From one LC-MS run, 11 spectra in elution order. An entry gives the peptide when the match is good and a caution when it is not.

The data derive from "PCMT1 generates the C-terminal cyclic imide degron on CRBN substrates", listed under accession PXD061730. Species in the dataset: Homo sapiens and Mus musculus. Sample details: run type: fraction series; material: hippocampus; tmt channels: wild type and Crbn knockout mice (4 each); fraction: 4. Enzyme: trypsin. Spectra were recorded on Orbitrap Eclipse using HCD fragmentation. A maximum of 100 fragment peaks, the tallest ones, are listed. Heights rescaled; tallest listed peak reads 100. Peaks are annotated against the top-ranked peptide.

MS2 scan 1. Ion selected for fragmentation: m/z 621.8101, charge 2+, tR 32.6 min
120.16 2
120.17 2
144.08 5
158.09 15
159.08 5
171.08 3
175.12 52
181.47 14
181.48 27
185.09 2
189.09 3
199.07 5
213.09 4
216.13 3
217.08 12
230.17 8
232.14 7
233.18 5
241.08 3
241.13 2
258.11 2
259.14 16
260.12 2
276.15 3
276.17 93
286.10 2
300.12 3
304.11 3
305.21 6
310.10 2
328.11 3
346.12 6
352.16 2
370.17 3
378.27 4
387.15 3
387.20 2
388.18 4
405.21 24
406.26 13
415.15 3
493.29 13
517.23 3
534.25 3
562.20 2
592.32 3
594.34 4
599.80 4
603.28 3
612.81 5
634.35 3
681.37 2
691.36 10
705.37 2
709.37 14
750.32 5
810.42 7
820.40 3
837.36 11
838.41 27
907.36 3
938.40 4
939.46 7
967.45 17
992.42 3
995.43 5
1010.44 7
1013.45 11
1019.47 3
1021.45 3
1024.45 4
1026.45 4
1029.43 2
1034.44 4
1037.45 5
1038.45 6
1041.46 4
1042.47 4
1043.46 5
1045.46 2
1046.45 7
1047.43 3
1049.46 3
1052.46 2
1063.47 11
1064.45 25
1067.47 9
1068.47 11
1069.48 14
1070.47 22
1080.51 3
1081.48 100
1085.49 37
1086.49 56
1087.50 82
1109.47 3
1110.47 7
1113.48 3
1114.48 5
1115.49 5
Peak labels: 175.12 (y1 +R), 276.17 (y2 +T), 405.21 (y3 +E), 534.25 (y4 +E), 750.32 (y6 +Q(deam)S), 837.36 (y7 +S), 406.26 (b1 +(tmtpro)-T), 493.29 (b2 +S), 709.37 (b4 +Q(deam)S), 838.41 (b5 +E), 967.45 (b6 +E), 158.09 (y1-NH3), 259.14 (y2-NH3), 387.20 (y3-H2O), 388.18 (y3-NH3), 517.23 (y4-NH3), 603.28 (y5-H2O), 691.36 (b4-H2O), 820.40 (b5-H2O), 378.27 (a1), 594.34 (a3), 681.37 (a4), 810.42 (a5), 939.46 (a6), 612.81 (precursor-H2O++), 286.10 (internal SQ(deam)S-H2O), 304.11 (internal SQ(deam)S), 328.11 (internal Q(deam)SE-H2O), 346.12 (internal Q(deam)SE), 305.21 (cleaved tag)
Interpretation: (tmtpro)-TSQ(deam)SEETR
Chance of being right: 99%
Chemical formula: C43[13C]7H84N12[15N]2O22
Calculated monoisotopic mass: 1241.6060 Da
Error: -0.3 ppm
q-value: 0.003

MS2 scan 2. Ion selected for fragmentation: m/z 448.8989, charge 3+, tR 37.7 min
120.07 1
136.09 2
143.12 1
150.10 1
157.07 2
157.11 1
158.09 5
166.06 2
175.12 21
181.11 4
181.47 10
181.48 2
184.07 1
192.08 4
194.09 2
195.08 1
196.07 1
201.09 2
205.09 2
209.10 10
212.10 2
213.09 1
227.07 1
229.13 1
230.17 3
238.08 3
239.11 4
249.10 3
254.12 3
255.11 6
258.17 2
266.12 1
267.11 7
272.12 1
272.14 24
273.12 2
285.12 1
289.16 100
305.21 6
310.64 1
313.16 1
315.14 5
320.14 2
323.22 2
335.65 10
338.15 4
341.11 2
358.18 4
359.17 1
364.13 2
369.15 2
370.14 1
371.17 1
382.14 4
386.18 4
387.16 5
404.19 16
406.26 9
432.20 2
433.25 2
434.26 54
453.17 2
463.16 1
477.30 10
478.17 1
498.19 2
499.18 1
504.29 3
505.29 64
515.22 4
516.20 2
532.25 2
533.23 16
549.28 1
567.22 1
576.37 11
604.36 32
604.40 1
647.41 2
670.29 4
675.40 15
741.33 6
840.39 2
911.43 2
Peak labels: 175.12 (y1 +R), 289.16 (y2 +N), 404.19 (y3 +N(deam)), 533.23 (y4 +E), 670.29 (y5 +H), 335.65 (y5++), 741.33 (y6 +A), 371.17 (y6++), 840.39 (y7 +V), 911.43 (y8 +A), 434.26 (b1 +(tmtpro)-E), 505.29 (b2 +A), 604.36 (b3 +V), 675.40 (b4 +A), 157.11 (y1-H2O), 158.09 (y1-NH3), 272.14 (y2-NH3), 386.18 (y3-H2O), 387.16 (y3-NH3), 515.22 (y4-H2O), 516.20 (y4-NH3), 406.26 (a1), 477.30 (a2), 576.37 (a3), 647.41 (a4), 181.11 (internal AH-CO), 209.10 (internal AH), 239.11 (internal HE-CO), 249.10 (internal HE-H2O), 267.11 (internal HE), 320.14 (internal AHE-H2O), 338.15 (internal AHE), 364.13 (internal HEN(deam)-H2O), 382.14 (internal HEN(deam)), 453.17 (internal AHEN(deam)), 305.21 (cleaved tag)
Interpretation: (tmtpro)-EAVAHEN(deam)NR
Chance of being right: 98%
Chemical formula: C49[13C]7H90N16[15N]2O20
Calculated monoisotopic mass: 1343.6754 Da
Error: -0.4 ppm
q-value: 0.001

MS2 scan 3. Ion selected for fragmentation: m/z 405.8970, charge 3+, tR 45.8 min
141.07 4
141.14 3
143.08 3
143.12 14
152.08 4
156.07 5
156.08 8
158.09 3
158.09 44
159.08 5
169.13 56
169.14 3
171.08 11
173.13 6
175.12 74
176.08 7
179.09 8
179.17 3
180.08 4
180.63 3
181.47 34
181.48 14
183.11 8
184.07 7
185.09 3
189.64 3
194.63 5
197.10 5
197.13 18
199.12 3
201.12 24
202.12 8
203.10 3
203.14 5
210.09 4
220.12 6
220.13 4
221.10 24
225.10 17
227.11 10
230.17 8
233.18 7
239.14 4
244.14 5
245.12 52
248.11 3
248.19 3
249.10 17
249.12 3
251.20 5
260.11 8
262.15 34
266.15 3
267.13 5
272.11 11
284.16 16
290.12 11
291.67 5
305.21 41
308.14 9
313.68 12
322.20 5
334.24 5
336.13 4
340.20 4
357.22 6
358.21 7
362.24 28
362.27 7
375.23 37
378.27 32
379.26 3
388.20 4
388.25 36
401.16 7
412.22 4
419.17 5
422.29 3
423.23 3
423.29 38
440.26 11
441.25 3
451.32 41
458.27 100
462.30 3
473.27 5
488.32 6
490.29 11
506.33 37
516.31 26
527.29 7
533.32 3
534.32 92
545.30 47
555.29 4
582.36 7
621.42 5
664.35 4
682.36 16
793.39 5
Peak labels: 175.12 (y1 +R), 262.15 (y2 +S), 375.23 (y3 +L), 458.27 (y4 +T(-h2o)), 545.30 (y5 +S), 682.36 (y6 +H), 534.32 (b2 +(tmtpro)-TQ), 158.09 (y1-NH3), 244.14 (y2-H2O), 245.12 (y2-NH3), 357.22 (y3-H2O), 358.21 (y3-NH3), 440.26 (y4-H2O), 441.25 (y4-NH3), 527.29 (y5-H2O), 664.35 (y6-H2O), 793.39 (y7-NH3), 516.31 (b2-H2O), 412.22 (b5-H2O++), 378.27 (a1), 506.33 (a2), 143.08 (internal ST(-h2o)-CO), 169.13 (internal T(-h2o)L-CO), 171.08 (internal ST(-h2o)), 173.13 (internal LS-CO), 183.11 (internal LS-H2O), 197.10 (internal HS-CO), 197.13 (internal T(-h2o)L), 201.12 (internal LS), 225.10 (internal HS), 266.15 (internal ST(-h2o)L-H2O), 284.16 (internal ST(-h2o)L), 290.12 (internal HST(-h2o)-H2O), 308.14 (internal HST(-h2o)), 305.21 (cleaved tag)
Interpretation: (tmtpro)-TQHST(-h2o)LSR
Chance of being right: 85%
Chemical formula: C45[13C]7H87N15[15N]2O16
Calculated monoisotopic mass: 1214.6692 Da
Error: -0.0 ppm
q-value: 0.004

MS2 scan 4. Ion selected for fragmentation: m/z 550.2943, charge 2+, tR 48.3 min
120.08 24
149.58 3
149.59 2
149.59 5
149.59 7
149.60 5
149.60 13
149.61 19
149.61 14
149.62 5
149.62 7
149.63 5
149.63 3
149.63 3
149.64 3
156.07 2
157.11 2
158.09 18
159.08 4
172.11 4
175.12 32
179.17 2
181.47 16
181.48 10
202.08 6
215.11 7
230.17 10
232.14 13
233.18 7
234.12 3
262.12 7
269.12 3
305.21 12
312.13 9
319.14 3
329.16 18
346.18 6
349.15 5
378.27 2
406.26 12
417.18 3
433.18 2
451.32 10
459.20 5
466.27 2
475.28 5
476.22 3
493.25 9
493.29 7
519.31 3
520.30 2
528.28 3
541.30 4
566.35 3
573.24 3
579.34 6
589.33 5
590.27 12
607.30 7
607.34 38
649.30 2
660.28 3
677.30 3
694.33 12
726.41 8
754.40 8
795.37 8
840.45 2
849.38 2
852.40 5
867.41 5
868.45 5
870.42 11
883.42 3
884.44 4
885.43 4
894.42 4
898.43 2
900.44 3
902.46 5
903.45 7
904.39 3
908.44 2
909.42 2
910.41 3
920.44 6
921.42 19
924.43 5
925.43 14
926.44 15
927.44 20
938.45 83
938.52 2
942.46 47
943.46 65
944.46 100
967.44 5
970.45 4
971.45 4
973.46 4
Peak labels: 175.12 (y1 +R), 232.14 (y2 +G), 346.18 (y3 +N), 493.25 (y4 +F), 607.30 (y5 +N), 694.33 (y6 +S), 406.26 (b1 +(tmtpro)-T), 493.29 (b2 +S), 607.34 (b3 +N), 754.40 (b4 +F), 868.45 (b5 +N), 157.11 (y1-H2O), 158.09 (y1-NH3), 215.11 (y2-NH3), 329.16 (y3-NH3), 476.22 (y4-NH3), 590.27 (y5-NH3), 677.30 (y6-NH3), 475.28 (b2-H2O), 589.33 (b3-H2O), 908.44 (b6-NH3), 378.27 (a1), 579.34 (a3), 726.41 (a4), 840.45 (a5), 319.14 (internal FNG), 349.15 (internal SNF), 433.18 (internal NFNG), 120.08 (imm(F)), 305.21 (cleaved tag)
Interpretation: (tmtpro)-TSNFNGR
Chance of being right: 99%
Chemical formula: C40[13C]7H75N13[15N]2O15
Calculated monoisotopic mass: 1098.5743 Da
Error: -0.2 ppm
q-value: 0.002

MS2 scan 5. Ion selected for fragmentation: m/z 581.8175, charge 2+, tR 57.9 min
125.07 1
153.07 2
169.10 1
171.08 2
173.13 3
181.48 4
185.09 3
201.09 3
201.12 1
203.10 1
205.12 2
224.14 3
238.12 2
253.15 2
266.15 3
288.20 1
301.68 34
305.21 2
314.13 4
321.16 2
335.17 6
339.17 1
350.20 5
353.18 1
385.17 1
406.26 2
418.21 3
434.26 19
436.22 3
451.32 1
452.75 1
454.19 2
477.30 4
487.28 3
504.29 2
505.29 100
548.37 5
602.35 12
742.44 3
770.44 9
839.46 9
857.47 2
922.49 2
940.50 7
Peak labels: 205.12 (y2 +VS), 434.26 (b1 +(tmtpro)-E), 505.29 (b2 +A), 602.35 (b3 +P), 770.44 (b5 +PA), 857.47 (b6 +S), 487.28 (b2-H2O), 839.46 (b6-H2O), 940.50 (b7-H2O), 406.26 (a1), 477.30 (a2), 742.44 (a5), 169.10 (internal AP), 173.13 (internal TV-CO), 201.12 (internal TV), 266.15 (internal APP), 353.18 (internal PPAS), 305.21 (cleaved tag)
Interpretation: (tmtpro)-EAPPASTVS
Chance of being right: 99%
Chemical formula: C44[13C]7H84N10[15N]2O18
Calculated monoisotopic mass: 1161.6202 Da
Error: +0.2 ppm
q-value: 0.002
Protein's organism: Mus musculus

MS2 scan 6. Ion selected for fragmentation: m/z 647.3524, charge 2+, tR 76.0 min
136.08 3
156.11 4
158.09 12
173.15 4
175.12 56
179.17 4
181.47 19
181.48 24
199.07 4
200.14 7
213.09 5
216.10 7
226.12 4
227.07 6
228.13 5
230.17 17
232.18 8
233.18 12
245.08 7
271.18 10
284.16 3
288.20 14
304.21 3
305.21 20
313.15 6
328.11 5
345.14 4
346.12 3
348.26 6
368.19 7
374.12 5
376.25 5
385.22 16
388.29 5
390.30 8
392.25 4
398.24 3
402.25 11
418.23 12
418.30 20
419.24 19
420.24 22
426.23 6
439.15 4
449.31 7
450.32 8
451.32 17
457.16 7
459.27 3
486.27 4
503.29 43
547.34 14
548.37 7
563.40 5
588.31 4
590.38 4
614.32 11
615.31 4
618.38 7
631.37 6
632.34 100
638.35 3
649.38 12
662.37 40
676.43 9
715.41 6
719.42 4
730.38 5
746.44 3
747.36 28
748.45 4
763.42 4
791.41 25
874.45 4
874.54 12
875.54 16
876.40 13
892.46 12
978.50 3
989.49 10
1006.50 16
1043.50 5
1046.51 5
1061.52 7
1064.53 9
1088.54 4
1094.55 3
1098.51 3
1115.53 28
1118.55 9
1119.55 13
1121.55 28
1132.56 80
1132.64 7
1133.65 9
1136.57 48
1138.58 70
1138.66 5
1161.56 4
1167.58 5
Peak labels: 175.12 (y1 +R), 288.20 (y2 +L), 402.25 (y3 +N), 503.29 (y4 +T), 632.34 (y5 +E), 747.36 (y6 +D), 876.40 (y7 +Q(deam)), 418.30 (b1 +(tmtpro)-L), 547.34 (b2 +Q(deam)), 662.37 (b3 +D), 791.41 (b4 +E), 892.46 (b5 +T), 1006.50 (b6 +N), 158.09 (y1-NH3), 271.18 (y2-NH3), 385.22 (y3-NH3), 486.27 (y4-NH3), 614.32 (y5-H2O), 615.31 (y5-NH3), 874.45 (b5-H2O), 390.30 (a1), 763.42 (a4), 978.50 (a6), 638.35 (precursor-H2O++), 328.11 (internal DET-H2O), 345.14 (internal ETN), 346.12 (internal DET), 374.12 (internal Q(deam)DE), 305.21 (cleaved tag)
Interpretation: (tmtpro)-LQ(deam)DETNLR
Chance of being right: 99%
Chemical formula: C48[13C]7H93N13[15N]2O20
Calculated monoisotopic mass: 1292.6897 Da
Error: +0.4 ppm
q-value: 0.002

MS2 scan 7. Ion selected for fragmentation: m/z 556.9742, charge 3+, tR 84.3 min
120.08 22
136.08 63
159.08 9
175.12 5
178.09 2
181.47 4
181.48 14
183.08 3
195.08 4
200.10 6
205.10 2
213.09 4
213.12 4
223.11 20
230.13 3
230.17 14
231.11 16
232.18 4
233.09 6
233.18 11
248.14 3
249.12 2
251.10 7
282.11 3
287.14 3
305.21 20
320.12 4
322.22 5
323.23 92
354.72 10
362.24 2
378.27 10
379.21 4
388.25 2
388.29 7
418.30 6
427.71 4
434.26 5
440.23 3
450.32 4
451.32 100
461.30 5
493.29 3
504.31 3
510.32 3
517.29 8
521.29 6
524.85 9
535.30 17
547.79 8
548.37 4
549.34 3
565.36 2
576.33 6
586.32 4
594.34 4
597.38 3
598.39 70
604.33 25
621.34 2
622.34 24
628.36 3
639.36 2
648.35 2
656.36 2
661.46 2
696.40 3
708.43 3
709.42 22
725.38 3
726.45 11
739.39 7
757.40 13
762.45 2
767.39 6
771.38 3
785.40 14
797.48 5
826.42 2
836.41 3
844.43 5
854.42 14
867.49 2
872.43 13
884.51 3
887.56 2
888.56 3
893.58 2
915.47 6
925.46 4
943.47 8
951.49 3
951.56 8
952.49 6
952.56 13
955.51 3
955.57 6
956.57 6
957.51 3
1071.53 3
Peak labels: 451.32 (y1 +K(tmtpro)), 598.39 (y2 +F), 726.45 (y3 +Q), 797.48 (y4 +A), 884.51 (y5 +S), 434.26 (b1 +(tmtpro)-E), 535.30 (b2 +T), 622.34 (b3 +S), 785.40 (b4 +Y), 872.43 (b5 +S), 943.47 (b6 +A), 1071.53 (b7 +Q), 708.43 (y3-H2O), 709.42 (y3-NH3), 867.49 (y5-NH3), 517.29 (b2-H2O), 604.33 (b3-H2O), 767.39 (b4-H2O), 854.42 (b5-H2O), 925.46 (b6-H2O), 594.34 (a3), 757.40 (a4), 844.43 (a5), 915.47 (a6), 159.08 (internal SA), 200.10 (internal AQ), 223.11 (internal SY-CO), 233.09 (internal SY-H2O), 251.10 (internal SY), 287.14 (internal SAQ), 120.08 (imm(F)), 136.08 (imm(Y)), 305.21 (cleaved tag)
Interpretation: (tmtpro)-ETSYSAQFK(tmtpro)
Chance of being right: 99%
Chemical formula: C63[13C]14H119N13[15N]4O23
Calculated monoisotopic mass: 1667.9016 Da
Error: -0.5 ppm
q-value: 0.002

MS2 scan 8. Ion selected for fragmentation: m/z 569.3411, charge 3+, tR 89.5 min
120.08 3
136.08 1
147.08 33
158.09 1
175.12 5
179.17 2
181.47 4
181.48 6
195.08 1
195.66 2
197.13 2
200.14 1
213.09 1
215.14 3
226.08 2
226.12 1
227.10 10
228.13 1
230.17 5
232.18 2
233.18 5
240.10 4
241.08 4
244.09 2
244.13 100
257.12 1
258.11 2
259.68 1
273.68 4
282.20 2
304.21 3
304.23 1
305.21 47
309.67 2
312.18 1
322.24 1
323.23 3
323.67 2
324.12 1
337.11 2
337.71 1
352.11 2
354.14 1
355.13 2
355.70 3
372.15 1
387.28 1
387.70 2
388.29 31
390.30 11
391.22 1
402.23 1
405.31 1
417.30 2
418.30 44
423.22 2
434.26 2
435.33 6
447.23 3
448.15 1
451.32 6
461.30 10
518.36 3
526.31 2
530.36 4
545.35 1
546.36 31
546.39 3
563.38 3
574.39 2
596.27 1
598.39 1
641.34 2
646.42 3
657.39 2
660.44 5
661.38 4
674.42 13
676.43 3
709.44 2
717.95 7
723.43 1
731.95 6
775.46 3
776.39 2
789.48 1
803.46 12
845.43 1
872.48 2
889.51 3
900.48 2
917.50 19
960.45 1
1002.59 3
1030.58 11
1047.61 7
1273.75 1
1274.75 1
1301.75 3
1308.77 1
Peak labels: 147.08 (y1 +Q), 244.13 (y2 +P), 676.43 (y3 +K(tmtpro)), 418.30 (b1 +(tmtpro)-L), 546.36 (b2 +Q), 674.42 (b3 +Q), 803.46 (b4 +E), 917.50 (b5 +N), 1030.58 (b6 +L), 731.95 (b7++ +K(tmtpro)), 226.12 (y2-H2O), 227.10 (y2-NH3), 657.39 (b3-NH3), 900.48 (b5-NH3), 723.43 (b7-NH3++), 390.30 (a1), 518.36 (a2), 646.42 (a3), 775.46 (a4), 889.51 (a5), 1002.59 (a6), 200.14 (internal NL-CO), 226.08 (internal EN-H2O), 228.13 (internal NL), 240.10 (internal QE-H2O), 244.09 (internal EN), 257.12 (internal QQ), 258.11 (internal QE), 354.14 (internal QEN-H2O), 372.15 (internal QEN), 530.36 (internal K(tmtpro)P), 546.39 (internal LK(tmtpro)), 660.44 (internal NLK(tmtpro)), 789.48 (internal ENLK(tmtpro)), 305.21 (cleaved tag)
Interpretation: (tmtpro)-LQQENLK(tmtpro)PQ
Chance of being right: 99%
Chemical formula: C63[13C]14H130N16[15N]4O22
Calculated monoisotopic mass: 1705.0020 Da
Error: -0.3 ppm
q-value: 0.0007

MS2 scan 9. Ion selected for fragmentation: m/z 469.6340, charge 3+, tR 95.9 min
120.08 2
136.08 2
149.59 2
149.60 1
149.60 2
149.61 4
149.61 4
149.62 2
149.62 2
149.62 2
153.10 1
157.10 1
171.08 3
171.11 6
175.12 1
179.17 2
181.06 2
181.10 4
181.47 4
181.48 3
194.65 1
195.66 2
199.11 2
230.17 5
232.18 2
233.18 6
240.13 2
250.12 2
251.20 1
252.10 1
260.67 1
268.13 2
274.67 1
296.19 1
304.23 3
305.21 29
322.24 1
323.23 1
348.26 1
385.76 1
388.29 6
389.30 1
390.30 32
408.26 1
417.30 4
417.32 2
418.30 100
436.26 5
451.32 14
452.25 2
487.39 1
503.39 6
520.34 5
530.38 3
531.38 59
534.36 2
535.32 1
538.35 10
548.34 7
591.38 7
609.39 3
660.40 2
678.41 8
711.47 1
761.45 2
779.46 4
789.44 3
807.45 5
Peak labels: no assignments
Interpretation: no peptide assigned

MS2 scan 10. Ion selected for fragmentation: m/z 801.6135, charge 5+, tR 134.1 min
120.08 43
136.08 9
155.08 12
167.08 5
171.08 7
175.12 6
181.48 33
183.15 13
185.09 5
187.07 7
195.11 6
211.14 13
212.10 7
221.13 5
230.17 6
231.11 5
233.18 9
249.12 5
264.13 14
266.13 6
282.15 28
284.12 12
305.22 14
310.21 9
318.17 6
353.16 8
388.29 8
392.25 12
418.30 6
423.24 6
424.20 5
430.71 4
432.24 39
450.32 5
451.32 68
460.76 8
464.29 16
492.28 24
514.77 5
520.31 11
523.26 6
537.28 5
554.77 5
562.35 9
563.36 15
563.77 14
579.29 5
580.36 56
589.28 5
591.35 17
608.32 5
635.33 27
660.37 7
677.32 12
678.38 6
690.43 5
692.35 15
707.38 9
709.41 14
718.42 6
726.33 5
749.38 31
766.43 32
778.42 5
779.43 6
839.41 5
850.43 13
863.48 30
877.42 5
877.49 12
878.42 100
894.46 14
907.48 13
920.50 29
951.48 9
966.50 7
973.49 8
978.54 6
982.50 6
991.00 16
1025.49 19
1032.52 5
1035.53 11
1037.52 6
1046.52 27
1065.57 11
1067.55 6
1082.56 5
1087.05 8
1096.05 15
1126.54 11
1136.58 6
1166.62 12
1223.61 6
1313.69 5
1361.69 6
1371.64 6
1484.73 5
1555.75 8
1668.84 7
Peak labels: 451.32 (y1 +K(tmtpro)), 580.36 (y2 +E), 709.41 (y3 +E), 766.43 (y4 +G), 863.48 (y5 +P), 432.24 (y5++), 920.50 (y6 +G), 460.76 (y6++), 1035.53 (y7 +N(deam)), 1136.58 (y8 +T), 1223.61 (y9 +S), 907.48 (y15++), 392.25 (b1 +(tmtpro)-S), 520.31 (b2 +Q), 635.33 (b3 +D), 692.35 (b4 +G), 749.38 (b5 +G), 878.42 (b6 +E), 1025.49 (b7 +F), 1126.54 (b8 +T), 1371.64 (b11 +STG), 1484.73 (b12 +L), 1555.75 (b13 +A), 1668.84 (b14 +L), 982.50 (b17++ +ASH), 1046.52 (b18++ +Q), 1096.05 (b19++ +V), 562.35 (y2-H2O), 423.24 (y5-H2O++), 973.49 (b17-H2O++), 1037.52 (b18-H2O++), 1087.05 (b19-H2O++), 850.43 (a6), 155.08 (internal GP), 167.08 (internal PS-H2O), 183.15 (internal PL-CO), 185.09 (internal PS), 187.07 (internal GE), 195.11 (internal PP), 211.14 (internal PL), 212.10 (internal GPG), 221.13 (internal FT-CO), 231.11 (internal FT-H2O), 249.12 (internal FT), 264.13 (internal PPS-H2O), 266.13 (internal HQ), 282.15 (internal PPS), 284.12 (internal PGE), 310.21 (internal PLV), 353.16 (internal SHQ), 424.20 (internal ASHQ), 492.28 (internal PPSPL), 591.35 (internal PPSPLV), 120.08 (imm(F)), 305.22 (cleaved tag)
Interpretation: (tmtpro)-SQDGGEFTSTGLALASHQVPPSPLVSTN(deam)GPGEEK(tmtpro)
Chance of being right: 90%
Chemical formula: C161[13C]14H277N41[15N]4O61
Calculated monoisotopic mass: 4003.0308 Da
Error: +0.1 ppm
Protein's organism: Mus musculus

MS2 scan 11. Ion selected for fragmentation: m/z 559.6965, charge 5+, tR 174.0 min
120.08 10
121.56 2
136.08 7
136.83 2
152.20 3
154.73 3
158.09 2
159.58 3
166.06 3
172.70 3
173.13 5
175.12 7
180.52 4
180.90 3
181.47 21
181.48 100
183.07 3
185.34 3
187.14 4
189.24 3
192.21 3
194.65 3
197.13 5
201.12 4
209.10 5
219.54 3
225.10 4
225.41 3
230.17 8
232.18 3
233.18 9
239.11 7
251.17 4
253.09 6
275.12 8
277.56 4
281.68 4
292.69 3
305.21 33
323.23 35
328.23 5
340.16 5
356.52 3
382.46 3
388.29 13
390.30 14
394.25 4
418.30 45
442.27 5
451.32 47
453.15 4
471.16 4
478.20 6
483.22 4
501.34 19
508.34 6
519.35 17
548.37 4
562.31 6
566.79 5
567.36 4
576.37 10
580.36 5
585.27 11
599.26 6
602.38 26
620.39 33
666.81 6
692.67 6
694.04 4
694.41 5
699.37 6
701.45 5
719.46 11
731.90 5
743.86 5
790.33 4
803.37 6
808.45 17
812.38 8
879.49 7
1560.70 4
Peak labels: 451.32 (y1 +K(tmtpro)), 580.36 (y2 +E), 694.41 (y3 +N), 808.45 (y5 +GG), 879.49 (y6 +A), 743.86 (y10++), 812.38 (y11++ +H), 692.67 (y15+++), 418.30 (b1 +(tmtpro)-L), 519.35 (b2 +T), 620.39 (b3 +T), 719.46 (b4 +V), 281.68 (y2-H2O++), 666.81 (y9-NH3++), 803.37 (y11-H2O++), 501.34 (b2-H2O), 602.38 (b3-H2O), 701.45 (b4-H2O), 390.30 (a1), 699.37 (precursor++++), 340.16 (internal TTH), 471.16 (internal HW(diox)D), 305.21 (cleaved tag)
Interpretation: (tmtpro)-LTTVLTTHHHW(diox)DHAGGNEK(tmtpro)
Chance of being right: 85%
Chemical formula: C110[13C]14H190N32[15N]4O37
Calculated monoisotopic mass: 2793.4444 Da
Error: +0.6 ppm
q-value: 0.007